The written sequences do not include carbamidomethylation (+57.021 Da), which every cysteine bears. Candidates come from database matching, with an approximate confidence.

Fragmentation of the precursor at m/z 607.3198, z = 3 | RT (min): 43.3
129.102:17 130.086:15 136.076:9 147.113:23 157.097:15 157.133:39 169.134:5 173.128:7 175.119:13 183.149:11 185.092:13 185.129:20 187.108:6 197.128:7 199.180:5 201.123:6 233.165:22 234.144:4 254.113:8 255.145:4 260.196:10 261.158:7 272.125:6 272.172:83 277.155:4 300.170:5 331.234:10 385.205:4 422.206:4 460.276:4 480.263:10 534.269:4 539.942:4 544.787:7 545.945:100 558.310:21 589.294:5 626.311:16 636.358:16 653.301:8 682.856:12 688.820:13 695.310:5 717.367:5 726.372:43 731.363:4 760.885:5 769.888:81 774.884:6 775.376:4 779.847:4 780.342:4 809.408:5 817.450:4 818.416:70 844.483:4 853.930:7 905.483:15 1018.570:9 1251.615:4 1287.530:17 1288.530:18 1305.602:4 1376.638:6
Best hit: LAPSSLYEDRVEEALK, probability 99%
Modified residues: none | Elemental formula: C80H130N20O28 | Theoretical neutral mass: 1818.9363 Da | Error: +0.7 ppm | Share of listed intensity explained: 63% | Bond coverage: 13 of 15 | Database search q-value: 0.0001 | From protein: NADP-dependent oxidoreductase domain-containing protein (PSYICH_LOCUS6435, A0A9P0CMC3) | Residues: 78-93 | Species: Psylliodes chrysocephalus | Order not fixed by the main ion series: R10-E12
Assigned peaks: 129.102: y1-H2O; 130.086: y1-NH3; 136.076: imm Y; 147.113: y1; 157.097: internal PS-CO; 157.133: a2; 173.128: internal SL-CO; 185.092: internal PS; 185.129: b2; 201.123: internal SL; 254.113: internal PSS-H2O; 260.196: y2; 272.125: internal PSS; 277.155: internal LY; 331.234: y3; 385.205: internal PSSL; 460.276: y4; 480.263: y8²⁺; 544.787: y9²⁺; 545.945: y14³⁺; 626.311: y10²⁺; 682.856: y11²⁺; 717.367: y12-H2O²⁺; 726.372: y12²⁺; 760.885: y13-H2O²⁺; 769.888: y13²⁺; 809.408: y14-H2O²⁺; 818.416: y14²⁺; 844.483: y7; 853.930: y15²⁺; 1251.615: y10

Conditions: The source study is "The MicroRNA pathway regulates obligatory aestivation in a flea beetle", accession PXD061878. Sample species: Psylliodes chrysocephalus. Sample conditions: material: whole body, adult females (pool of 4). The peptides come from proteins digested with trypsin. The measurements used Q Exactive as the mass spectrometer and HCD for fragmentation.